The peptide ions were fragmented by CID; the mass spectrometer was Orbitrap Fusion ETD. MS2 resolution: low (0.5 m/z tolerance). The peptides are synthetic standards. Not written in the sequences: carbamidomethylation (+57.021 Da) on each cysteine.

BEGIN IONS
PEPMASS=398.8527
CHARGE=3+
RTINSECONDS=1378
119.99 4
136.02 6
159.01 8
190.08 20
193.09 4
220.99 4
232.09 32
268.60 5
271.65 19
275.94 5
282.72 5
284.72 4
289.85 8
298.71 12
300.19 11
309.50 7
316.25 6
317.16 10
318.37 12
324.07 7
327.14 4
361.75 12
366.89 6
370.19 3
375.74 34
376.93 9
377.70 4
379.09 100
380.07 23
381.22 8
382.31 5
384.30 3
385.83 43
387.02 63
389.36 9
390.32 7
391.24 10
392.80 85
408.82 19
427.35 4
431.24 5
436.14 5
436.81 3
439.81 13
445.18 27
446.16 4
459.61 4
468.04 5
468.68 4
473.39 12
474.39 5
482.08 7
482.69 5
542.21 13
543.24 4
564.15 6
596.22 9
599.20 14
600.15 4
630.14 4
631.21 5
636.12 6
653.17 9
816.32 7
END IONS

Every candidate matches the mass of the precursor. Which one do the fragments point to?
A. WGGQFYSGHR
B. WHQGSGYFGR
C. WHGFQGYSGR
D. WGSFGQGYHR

B
The counts of b and y ions that match are 0 for A, 16 for B, 5 for C and 0 for D.

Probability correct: 99%
Annotated peaks:
119.99,Imm-F
136.02,Imm-Y
190.08,y3++
232.09,y2+
271.65,y4++
298.71,b5++
300.19,y5++
324.07,b2+
327.14,b6++
379.09,y3+
380.07,y3+ isotope
392.80,parent-H2O+++
408.82,b7++
436.14,y8++
542.21,y4+
543.24,y4+ isotope
596.22,b5+
599.20,y5+
600.15,y5+ isotope
653.17,b6+
816.32,b7+